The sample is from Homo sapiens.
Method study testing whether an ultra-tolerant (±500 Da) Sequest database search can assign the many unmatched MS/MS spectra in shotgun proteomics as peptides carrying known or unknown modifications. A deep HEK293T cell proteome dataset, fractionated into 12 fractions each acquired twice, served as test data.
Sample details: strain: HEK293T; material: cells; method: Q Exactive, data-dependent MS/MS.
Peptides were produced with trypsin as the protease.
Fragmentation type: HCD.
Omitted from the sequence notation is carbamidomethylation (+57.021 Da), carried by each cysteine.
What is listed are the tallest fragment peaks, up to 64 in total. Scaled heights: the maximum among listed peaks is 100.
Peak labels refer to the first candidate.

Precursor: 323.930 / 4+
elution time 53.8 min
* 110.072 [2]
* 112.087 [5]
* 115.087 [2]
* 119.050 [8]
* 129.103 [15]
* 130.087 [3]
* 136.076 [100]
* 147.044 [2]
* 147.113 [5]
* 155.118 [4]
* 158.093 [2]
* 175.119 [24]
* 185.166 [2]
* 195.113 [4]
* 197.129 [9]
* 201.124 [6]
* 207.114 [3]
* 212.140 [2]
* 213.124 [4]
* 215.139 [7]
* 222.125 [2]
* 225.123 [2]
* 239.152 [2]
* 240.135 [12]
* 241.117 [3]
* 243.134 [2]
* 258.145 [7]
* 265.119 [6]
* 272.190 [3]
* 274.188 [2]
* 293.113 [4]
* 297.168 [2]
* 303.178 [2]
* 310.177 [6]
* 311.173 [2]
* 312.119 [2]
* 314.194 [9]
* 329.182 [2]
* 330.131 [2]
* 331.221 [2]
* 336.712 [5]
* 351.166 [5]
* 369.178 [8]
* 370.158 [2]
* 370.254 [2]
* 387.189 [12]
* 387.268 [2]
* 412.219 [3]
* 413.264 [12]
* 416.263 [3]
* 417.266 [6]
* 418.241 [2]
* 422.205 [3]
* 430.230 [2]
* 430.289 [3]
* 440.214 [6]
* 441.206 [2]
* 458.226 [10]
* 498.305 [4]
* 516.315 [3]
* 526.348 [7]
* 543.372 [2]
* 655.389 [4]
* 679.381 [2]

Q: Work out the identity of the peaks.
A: {"y1": 175.119, "y2": 331.221, "y3": 430.289, "y4": 543.372, "y4(2+)": 272.190, "y5(2+)": 336.712, "y6(2+)": 418.241, "b2": 258.145, "b3": 387.189, "b4": 458.226, "y1-NH3": 158.093, "y2-NH3": 314.194, "y3-NH3": 413.264, "y4-NH3": 526.348, "y5-NH3": 655.389, "b2-H2O": 240.135, "b2-NH3": 241.117, "b3-H2O": 369.178, "b3-NH3": 370.158, "b4-H2O": 440.214, "a4": 430.230, "int(EL-CO)": 215.139, "int(EL-H2O)": 225.123, "int(EL)": 243.134, "int(YE-CO)": 265.119, "int(YE)": 293.113, "int(EEA-H2O)": 312.119, "int(EEA)": 330.131, "int(ELVR)": 498.305, "imm(R-NH3)": 112.087, "imm(Y)": 136.076}

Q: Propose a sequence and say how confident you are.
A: KEEAYELVRR
Posterior probability: 0.99

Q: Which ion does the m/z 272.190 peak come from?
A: Ion: y4(2+). m/z: 272.190. Corresponds to the last 4 residues (LVRR), charge 2+.

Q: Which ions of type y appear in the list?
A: y1, y2, y3, y4, y5 and y6.

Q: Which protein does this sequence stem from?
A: N-alpha-acetyltransferase 15, NatA auxiliary subunit (NAA15, Q9BXJ9), residues 62 to 71.